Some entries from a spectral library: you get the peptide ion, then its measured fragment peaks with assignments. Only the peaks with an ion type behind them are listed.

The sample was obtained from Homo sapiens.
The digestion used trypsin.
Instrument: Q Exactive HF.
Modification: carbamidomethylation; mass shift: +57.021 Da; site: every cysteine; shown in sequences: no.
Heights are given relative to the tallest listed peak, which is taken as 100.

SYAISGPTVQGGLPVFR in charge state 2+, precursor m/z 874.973
120.081 3 Imm-F
127.087 2 int(GP-CO)
136.076 16 Imm-Y
155.082 6 int(GP)
157.134 12 int(AI-CO)
158.093 2 y1-NH3
171.113 3 int(GL)
173.129 2 int(IS-CO)
175.120 17 y1
181.097 2 int(PT-H2O)
185.129 3 int(AI)
197.129 3 int(PV)
199.108 6 int(PT)
200.140 3 int(VQ-CO)
201.124 12 int(IS)
223.108 49 a2
228.135 6 int(VQ)
235.108 7 int(YA)
238.119 3 int(GPT-H2O)
251.103 91 b2
256.130 3 int(GPT)
272.161 8 int(AIS)
304.129 2 b3-H2O
305.161 3 y2-NH3
322.140 100 b3
322.188 10 y2
342.181 2 int(VQGG)
343.161 3 int(SGPT)
407.230 2 a4
426.233 2 int(PTVQ)
435.226 2 b4
501.283 9 y4-NH3
504.246 3 b5-H2O
518.310 47 y4
522.260 2 b5
688.417 8 y6
745.437 49 y7
856.471 10 y8-NH3
858.436 2 b9-H2O
972.566 16 y9
1073.608 5 y10
1170.666 50 y11
1227.688 64 y12
1296.709 3 y13-H2O
1314.719 94 y13
1427.792 9 y14
1498.832 3 y15
Conf.: confident, 99%

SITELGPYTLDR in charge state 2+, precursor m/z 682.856
136.076 5 Imm-Y
158.092 2 y1-NH3
173.129 70 a2
175.119 33 y1
187.144 1 int(IT-CO)
197.129 4 int(IT-H2O)
201.123 32 b2
203.103 14 int(TE-CO)
213.087 7 int(TE-H2O)
215.139 4 int(IT)
231.098 29 int(TE)
233.129 2 int(PY-CO)
261.124 1 int(PY)
273.119 2 y2-NH3
284.160 16 b3-H2O
290.146 3 y2
302.171 11 b3
326.171 2 int(ITE-H2O)
344.160 2 int(PYT-H2O)
344.182 7 int(ITE)
362.170 1 int(PYT)
382.701 3 y6^2
386.206 1 y3-NH3
403.228 3 y3
413.203 17 b4-H2O
419.192 2 int(GPYT)
431.213 6 b4
504.277 8 y4
526.287 2 b5-H2O
667.340 4 y5
747.369 2 y6-NH3
764.393 44 y6
803.402 4 y7-H2O
804.390 6 y7-NH3
821.415 100 y7
934.499 44 y8
1045.529 3 y9-H2O
1063.541 14 y9
1164.589 30 y10
Conf.: confident, 99%

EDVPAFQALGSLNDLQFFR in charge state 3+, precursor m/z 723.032
120.081 65 Imm-F
141.102 15 int(PA-CO)
143.118 16 int(LG-CO)
158.092 4 y1-NH3
169.097 49 int(PA)
171.113 12 int(LG)
173.129 11 int(SL-CO)
175.119 40 y1
185.129 5 int(AL)
201.123 5 int(SL)
217.082 19 a2
227.066 41 b2-H2O
230.077 4 int(ND)
242.150 5 int(LQ)
245.077 83 b2
268.165 4 int(VPA)
276.134 24 int(FQ)
305.160 6 y2-NH3
316.166 21 int(PAF)
322.187 25 y2
326.134 15 b3-H2O
343.162 10 int(LND)
344.145 11 b3
347.171 18 int(AFQ)
423.188 14 b4-H2O
444.224 49 int(PAFQ)
452.230 10 y3-NH3
469.255 72 y3
494.224 22 b5-H2O
512.236 18 b5
515.261 49 int(PAFQA)
580.289 12 y4-NH3
597.314 53 y4
628.344 17 int(PAFQAL)
641.293 5 b6-H2O
659.304 4 b6
710.398 91 y5
787.362 6 b7
825.423 41 y6
840.387 11 b8-H2O
858.399 22 b8
922.438 11 y7-NH3
939.468 100 y7
1052.549 35 y8
1139.585 29 y9
1178.594 6 y10-H2O
1179.583 19 y10-NH3
1196.605 98 y10
1291.675 4 y11-H2O
1309.686 26 y11
1363.693 4 y12-NH3
1380.724 20 y12
1491.765 4 y13-NH3
Conf.: confident, 99%

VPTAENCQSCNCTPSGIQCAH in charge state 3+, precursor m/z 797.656
110.071 10 Imm-H
133.043 18 Imm-C(cam)
156.076 23 y1
157.097 4 int(PS-CO)
169.133 5 a2
181.097 3 int(PT-H2O)
185.092 3 int(PS)
197.128 5 b2
199.107 4 int(PT)
224.103 3 int(PSG-H2O)
227.113 6 y2
242.113 5 int(PSG)
248.070 4 int(SC)
275.082 19 int(NC)
289.096 4 int(CQ)
298.175 3 b3
344.103 5 int(SCN-H2O)
355.197 5 int(PSGI)
360.133 3 int(QCA)
362.113 4 int(SCN)
369.214 5 b4
387.143 17 y3
399.188 5 int(PTAE)
435.200 17 y8^2
483.256 6 int(PSGIQ)
497.191 3 y4-H2O
498.176 11 y4-NH3
498.255 11 b5
513.229 5 int(PTAEN)
515.203 16 y4
612.299 12 b6
628.290 4 y5
685.309 19 y6
801.317 4 y14-H2O^2
851.382 11 y8-H2O
869.393 100 y8
900.384 14 b8
959.430 3 a9
969.409 3 b9-H2O
987.418 11 b9
Conf.: confident, 99%